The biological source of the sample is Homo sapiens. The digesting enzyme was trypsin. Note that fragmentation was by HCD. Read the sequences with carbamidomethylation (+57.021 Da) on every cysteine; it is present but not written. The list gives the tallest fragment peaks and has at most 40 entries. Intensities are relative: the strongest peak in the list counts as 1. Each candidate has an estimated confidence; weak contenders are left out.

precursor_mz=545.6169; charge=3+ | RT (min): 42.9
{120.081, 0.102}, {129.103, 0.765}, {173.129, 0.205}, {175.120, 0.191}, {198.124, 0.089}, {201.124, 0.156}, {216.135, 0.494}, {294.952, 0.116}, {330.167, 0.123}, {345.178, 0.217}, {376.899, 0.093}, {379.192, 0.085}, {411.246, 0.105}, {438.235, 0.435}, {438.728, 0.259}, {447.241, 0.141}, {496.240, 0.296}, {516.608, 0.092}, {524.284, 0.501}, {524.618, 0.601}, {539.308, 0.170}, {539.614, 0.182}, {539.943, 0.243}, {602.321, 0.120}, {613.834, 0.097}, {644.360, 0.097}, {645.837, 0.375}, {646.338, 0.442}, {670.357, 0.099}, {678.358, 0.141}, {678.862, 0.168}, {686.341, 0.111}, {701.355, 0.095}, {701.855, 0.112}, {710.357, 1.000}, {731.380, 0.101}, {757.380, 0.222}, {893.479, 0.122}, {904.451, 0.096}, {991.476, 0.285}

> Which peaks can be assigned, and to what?
- 710.357: y12^2
- 524.618: parent-CH4SO^3 13C
- 524.284: parent-CH4SO^3
- 216.135: b2
- 646.338: y11^2 13C
- 645.837: y11^2
- 496.240: y8^2
- 991.476: y8
- 539.943: parent-NH3^3
- 757.380: y6
- 345.178: b3
- 173.129: int. SL-CO
- 175.120: y1
- 539.614: parent-H2O^3
- 539.308: y4
- 678.862: y12-CH4SO^2 13C
- 201.124: int. SL
- 678.358: y12-CH4SO^2
- 330.167: int. ESL
- 602.321: y10^2
- 701.855: y12-NH3^2
- 686.341: y5
- 411.246: y3
- 120.081: F immonium
- 644.360: b6
- 613.834: y11-CH4SO^2
- 904.451: y7
- 701.355: y12-H2O^2
- 516.608: y13^3
- 198.124: b2-H2O
- 379.192: y6^2

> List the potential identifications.
SKESLVSFAM(ox)QHVR - 99%